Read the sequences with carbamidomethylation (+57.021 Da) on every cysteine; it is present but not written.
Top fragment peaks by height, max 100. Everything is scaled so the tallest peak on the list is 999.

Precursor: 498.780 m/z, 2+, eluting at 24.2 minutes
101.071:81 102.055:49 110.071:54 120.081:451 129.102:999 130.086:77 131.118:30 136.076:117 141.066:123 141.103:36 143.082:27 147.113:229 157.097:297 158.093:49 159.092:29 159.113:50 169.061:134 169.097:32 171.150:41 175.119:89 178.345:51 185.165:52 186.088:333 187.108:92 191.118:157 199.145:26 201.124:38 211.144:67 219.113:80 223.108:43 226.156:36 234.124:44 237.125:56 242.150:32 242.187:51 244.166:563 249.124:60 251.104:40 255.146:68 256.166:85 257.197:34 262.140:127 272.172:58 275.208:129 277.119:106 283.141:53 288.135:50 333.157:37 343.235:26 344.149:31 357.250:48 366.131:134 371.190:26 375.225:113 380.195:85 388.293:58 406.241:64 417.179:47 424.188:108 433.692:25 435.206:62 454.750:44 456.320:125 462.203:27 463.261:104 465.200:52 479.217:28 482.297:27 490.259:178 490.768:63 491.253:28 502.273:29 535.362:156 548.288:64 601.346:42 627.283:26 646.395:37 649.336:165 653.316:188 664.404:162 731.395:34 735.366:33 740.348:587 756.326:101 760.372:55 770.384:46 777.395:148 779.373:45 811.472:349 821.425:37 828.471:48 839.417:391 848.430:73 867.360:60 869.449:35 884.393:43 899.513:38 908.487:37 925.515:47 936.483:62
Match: ANFEFLKK
Confidence: 0.99
Alternative assignments: n/a
Mods: none | Molecular formula: C48H73N11O12 | Calculated mass: 995.5440 Da | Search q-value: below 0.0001 | Precursor neutral mass: 995.545 Da | Order not fixed by the main ion series: none
Marked peaks:
- y1-H2O, 129.10
- Imm-F, 120.08
- y6, 811.47
- b2, 186.09
- y1, 147.11
- y5, 664.40
- y4, 535.36
- b2-NH3, 169.06
- y2, 275.21
- internal FEF, 424.19
- y7²⁺, 463.26
- y1-NH3, 130.09
- y6²⁺, 406.24
- y3, 388.29
- Imm-E, 102.06
- a2, 158.09
- y7, 925.52
- y7-NH3²⁺, 454.75
- y7-NH3, 908.49
- y5-H2O, 646.40
- b3, 333.16
- y2-H2O, 257.20
- b4, 462.20
Probable co-eluting peptide: FAQTLMER (2+, m/z 498.25): y1 175.12, b2 219.11, y3 435.21, y4 548.29, y5 649.34, y6 777.40, y7 848.43

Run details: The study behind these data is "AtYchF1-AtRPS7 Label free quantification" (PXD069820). The sample derives from Arabidopsis thaliana. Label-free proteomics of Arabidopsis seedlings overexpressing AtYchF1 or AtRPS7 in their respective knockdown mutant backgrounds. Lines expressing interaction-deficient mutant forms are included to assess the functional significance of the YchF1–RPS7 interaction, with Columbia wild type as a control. Sample details: material: whole seedlings; time: 11 days old. Cleaved with trypsin. Tandem mass spectra were obtained on Orbitrap Fusion Lumos by means of HCD fragmentation.